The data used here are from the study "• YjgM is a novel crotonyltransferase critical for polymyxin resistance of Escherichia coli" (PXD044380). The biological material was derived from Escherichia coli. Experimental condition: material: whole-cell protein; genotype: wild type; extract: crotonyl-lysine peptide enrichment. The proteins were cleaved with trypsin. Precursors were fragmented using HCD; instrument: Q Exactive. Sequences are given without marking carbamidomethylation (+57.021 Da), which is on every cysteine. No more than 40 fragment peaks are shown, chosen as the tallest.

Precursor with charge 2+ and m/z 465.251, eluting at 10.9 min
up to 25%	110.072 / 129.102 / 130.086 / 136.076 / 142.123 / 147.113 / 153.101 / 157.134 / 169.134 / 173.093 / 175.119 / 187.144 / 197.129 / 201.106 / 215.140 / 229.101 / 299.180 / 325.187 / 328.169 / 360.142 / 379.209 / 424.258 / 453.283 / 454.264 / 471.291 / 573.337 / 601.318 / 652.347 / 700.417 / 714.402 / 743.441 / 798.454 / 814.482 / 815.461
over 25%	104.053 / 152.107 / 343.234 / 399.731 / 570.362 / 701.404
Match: MPMVQK(cr)K (prob. 0.98)
Mods: crotonylation on K6
Theoretical neutral mass: 928.4874 Da
Intensity explained: 59%
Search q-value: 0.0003
Neutral mass: 928.487 Da
Marked peaks: y1 = 147.113, y2 = 343.234, y3 = 471.291, y4 = 570.362, y5 = 701.404, y6 = 798.454, y6(2+) = 399.731, b2 = 229.101, b3 = 360.142, y1-18 = 129.102, y1-17 = 130.086, y3-18 = 453.283, y3-17 = 454.264, a2 = 201.106, int QK(cr) = 325.187, int PMV = 328.169, int VQK(cr) = 424.258, int PMVQK(cr) = 652.347, imm. M = 104.053